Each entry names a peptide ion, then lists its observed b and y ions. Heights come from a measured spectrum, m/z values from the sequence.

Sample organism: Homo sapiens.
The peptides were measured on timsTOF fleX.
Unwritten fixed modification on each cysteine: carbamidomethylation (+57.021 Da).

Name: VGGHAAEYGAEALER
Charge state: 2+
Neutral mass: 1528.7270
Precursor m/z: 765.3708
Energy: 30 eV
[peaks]
(351.178;68) = b4
(417.246;50) = y3
(422.215;100) = b5
(493.252;60) = b6
(622.294;70) = b7
(745.384;55) = y7
(785.358;41) = b8
(842.379;55) = b9
(908.447;41) = y8
(1037.490;16) = y9
(1108.527;49) = y10
(1179.564;46) = y11
//

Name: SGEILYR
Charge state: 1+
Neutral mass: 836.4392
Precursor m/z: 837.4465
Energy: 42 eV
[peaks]
(274.103;89) = b3
(387.187;34) = b4
(500.271;68) = b5
(564.350;100) = y4
(663.335;56) = b6
(693.393;90) = y5
//

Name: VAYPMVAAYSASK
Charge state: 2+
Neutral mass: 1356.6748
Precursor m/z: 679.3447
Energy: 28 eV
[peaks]
(334.176;57) = b3
(392.214;46) = y4
(555.277;43) = y5
(562.269;19) = b5
(626.314;52) = y6
(661.338;55) = b6
(697.352;43) = y7
(732.375;43) = b7
(796.420;28) = y8
(803.412;11) = b8
(927.460;16) = y9
(1024.513;100) = y10
(1258.614;44) = y12
//